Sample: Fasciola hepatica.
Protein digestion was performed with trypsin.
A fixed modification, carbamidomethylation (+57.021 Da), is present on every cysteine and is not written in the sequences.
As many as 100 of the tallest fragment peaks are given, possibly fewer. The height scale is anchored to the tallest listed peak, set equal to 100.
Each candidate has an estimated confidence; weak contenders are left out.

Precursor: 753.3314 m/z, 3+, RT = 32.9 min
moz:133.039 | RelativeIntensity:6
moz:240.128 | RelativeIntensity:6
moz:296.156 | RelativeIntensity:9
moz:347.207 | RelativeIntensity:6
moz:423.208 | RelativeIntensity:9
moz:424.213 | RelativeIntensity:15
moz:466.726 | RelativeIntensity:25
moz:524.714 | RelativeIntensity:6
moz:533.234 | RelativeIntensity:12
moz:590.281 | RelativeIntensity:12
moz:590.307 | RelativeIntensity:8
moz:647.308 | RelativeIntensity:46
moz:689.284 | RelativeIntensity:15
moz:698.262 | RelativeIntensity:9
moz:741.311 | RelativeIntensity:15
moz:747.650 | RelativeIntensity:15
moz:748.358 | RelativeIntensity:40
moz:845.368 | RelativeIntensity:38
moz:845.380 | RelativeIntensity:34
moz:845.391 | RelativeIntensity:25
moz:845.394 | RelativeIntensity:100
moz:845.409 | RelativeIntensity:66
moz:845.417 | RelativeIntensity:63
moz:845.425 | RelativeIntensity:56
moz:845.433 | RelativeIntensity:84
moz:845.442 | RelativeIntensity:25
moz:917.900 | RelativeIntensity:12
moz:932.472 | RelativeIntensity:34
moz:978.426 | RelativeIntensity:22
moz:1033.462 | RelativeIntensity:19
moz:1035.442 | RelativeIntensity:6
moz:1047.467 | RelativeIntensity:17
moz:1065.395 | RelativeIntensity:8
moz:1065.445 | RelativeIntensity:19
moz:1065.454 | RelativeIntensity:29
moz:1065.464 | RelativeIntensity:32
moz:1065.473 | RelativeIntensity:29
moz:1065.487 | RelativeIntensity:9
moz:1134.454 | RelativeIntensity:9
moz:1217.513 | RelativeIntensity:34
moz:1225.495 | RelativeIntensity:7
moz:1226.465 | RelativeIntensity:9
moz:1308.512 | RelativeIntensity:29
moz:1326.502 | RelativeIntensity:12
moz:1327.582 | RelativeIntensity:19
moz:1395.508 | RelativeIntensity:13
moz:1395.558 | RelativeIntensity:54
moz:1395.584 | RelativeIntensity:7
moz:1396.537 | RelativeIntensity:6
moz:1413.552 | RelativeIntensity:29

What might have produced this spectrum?
[Gln->pyro-Glu]-QAIQSQHSDSCTSPTGNETAR
Conf.: 0.99
Other candidates: nothing close

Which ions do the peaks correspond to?
mz,ion
347.21,y3
590.28,y5
647.31,y6
748.36,y7
845.41,y8
423.21,y8++
466.73,y9++
1395.58,y13
917.90,y17++
296.16,b3
424.21,b4
978.43,b9
1065.46,b10
533.23,b10++
1225.50,b11
1413.55,b13
689.28,y13-H2O++
845.39,b8-H2O
1047.47,b10-H2O
524.71,b10-NH3++
1308.51,b12-H2O
1395.56,b13-H2O
1396.54,b13-NH3
747.65,p-NH3+++